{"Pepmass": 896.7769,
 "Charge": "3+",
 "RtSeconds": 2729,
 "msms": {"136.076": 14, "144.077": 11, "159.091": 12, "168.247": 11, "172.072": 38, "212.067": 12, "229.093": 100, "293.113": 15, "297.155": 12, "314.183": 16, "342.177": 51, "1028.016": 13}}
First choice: [Carbamyl]-QGLYELSANNFELHVSQGNHFIK (prob. 40%)
Neutral mass: 2687.309 Da
Peak identities:
136.08 → imm Y
144.08 → a1
172.07 → b1
212.07 → b2-NH3
229.09 → b2
293.11 → YE internal
314.18 → a3
342.18 → b3
1028.02 → y18 2+

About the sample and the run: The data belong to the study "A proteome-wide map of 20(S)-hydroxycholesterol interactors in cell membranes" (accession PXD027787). Sample: Mus musculus. Biotinylated probe pulldowns from NIH3T3 cell lysates; on-bead reduction, alkylation and trypsin digestion; C18 stage-tip desalting; TMT6/TMT10 labelling or label-free; Orbitrap Eclipse with real-time search and Q Exactive HF. Conditions of this sample: strain: NIH3T3; material: cell lysate; extract: biotinylated 20(S)-hydroxycholesterol probe pulldown. Digested with trypsin. MS/MS fragmentation: HCD.